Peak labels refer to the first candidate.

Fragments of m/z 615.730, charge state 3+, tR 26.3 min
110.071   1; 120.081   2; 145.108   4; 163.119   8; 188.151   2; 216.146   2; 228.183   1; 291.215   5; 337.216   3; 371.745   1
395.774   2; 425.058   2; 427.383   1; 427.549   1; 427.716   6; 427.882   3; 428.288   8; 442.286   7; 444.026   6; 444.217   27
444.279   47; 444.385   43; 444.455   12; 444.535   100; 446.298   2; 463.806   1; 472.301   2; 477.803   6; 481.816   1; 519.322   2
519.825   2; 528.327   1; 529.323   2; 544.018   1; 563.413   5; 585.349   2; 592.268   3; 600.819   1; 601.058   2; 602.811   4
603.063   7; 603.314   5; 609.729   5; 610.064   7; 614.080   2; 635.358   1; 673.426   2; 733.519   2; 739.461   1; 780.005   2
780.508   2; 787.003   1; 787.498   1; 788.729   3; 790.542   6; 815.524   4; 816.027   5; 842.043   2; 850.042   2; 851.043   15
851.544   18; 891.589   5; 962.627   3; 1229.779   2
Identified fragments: y1 +K(itraq4) 291.215, y2 +K(itraq4) 563.413, y4 +GI 733.519, y5 +G 790.542, y5++ 395.774, y6 +T 891.589, y6++ 446.298, y7 +A 962.627, y7++ 481.816, y10 +GPL 1229.779, y12++ +GK(itraq4) 780.005, y13++ +A 815.524, y13+++ 544.018, b1 +(itraq4)-A 216.146, b5 673.426, b5++ 337.216, b7++ +PL 442.286, b8++ +A 477.803, b9++ +T 528.327, b11++ +GG 585.349, b9-H2O++ 519.322, a1 188.151, precursor-H2O+++ 609.729, whole tag 145.108, b9-H2O++ M+1 519.825, precursor-H2O+++ M+1 610.064, y12++ M+1 780.508, y13++ M+1 816.027
Peptide call: (itraq4)-AAGK(itraq4)GPLATGGIK(itraq4)K(itraq4) (99%)
PTMs: an iTRAQ 4-plex tag on the N-terminus, an iTRAQ 4-plex tag on K4, an iTRAQ 4-plex tag on K13 and an iTRAQ 4-plex tag on K14 | Chemical formula: C72[13C]12H149N21[15N]4O20 | Calculated mass: 1844.1695 Da | Explained intensity: 21% | Backbone bonds with an ion: 11 of 13 | Source protein: Translation machinery-associated protein 7 (TMA7, Q9Y2S6) | Neutral mass: 1844.168 Da

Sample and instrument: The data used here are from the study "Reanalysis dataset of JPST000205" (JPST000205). The sample material stems from Homo sapiens. The sample: strain: HCT116; material: cells; health: colorectal cancer; itraq mix: metastatic clone (116, 117) vs non-metastatic parent clone (114, 115). Digestion was done with trypsin. The spectra were recorded on LTQ Orbitrap Velos.